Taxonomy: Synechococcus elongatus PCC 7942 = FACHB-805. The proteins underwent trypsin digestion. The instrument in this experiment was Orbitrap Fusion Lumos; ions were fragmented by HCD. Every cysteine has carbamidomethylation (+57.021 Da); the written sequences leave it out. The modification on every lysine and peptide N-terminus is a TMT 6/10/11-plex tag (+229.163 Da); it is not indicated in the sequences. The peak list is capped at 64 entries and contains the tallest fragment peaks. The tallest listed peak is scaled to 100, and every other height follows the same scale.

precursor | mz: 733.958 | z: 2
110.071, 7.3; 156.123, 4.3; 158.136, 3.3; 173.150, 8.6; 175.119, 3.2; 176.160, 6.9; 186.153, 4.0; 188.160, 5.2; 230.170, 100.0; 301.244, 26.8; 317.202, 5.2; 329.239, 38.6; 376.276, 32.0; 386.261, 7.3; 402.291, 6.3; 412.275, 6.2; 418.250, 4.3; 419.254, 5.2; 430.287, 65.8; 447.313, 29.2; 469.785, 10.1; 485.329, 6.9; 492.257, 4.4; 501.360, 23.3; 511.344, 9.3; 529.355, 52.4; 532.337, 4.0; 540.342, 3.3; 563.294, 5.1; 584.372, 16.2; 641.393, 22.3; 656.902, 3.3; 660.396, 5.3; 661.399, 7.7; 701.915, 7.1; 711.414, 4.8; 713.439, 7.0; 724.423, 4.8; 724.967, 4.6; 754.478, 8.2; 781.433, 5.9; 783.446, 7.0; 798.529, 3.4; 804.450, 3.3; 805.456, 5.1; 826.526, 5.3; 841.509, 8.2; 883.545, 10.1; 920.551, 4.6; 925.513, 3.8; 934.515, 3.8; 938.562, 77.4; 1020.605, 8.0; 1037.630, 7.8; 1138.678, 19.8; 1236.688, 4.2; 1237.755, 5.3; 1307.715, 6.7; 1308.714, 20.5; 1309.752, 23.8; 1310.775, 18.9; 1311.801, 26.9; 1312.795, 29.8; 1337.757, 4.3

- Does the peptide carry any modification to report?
  None to report.

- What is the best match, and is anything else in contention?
  VTVPSLGHAK
Probability correct: 0.99
Competing matches: none in contention

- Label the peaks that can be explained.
  tag ion	230.17
y7	938.56
b2	430.29
b3	529.36
b1	329.24
y1	376.28
y2	447.31
a1	301.24
a3	501.36
y4	641.39
y9	1138.68
y3	584.37
y7²⁺	469.79
b7	883.55
b3-H2O	511.34
y6	841.51
y5	754.48
b8	1020.61
y8	1037.63
immonium H	110.07
b5	713.44
a2	402.29
b2-H2O	412.28
b6	826.53
internal-PSLGHA	563.29
y7-H2O	920.55
internal-PSLGH	492.26
a6	798.53

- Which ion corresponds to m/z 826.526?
  The ion at m/z 826.526 is b6, corresponding to the first 6 residues (VTVPSL), charge 1+.

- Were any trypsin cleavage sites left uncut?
  Zero missed sites.

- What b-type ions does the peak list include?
  b1, b2, b3, b5, b6, b7 and b8.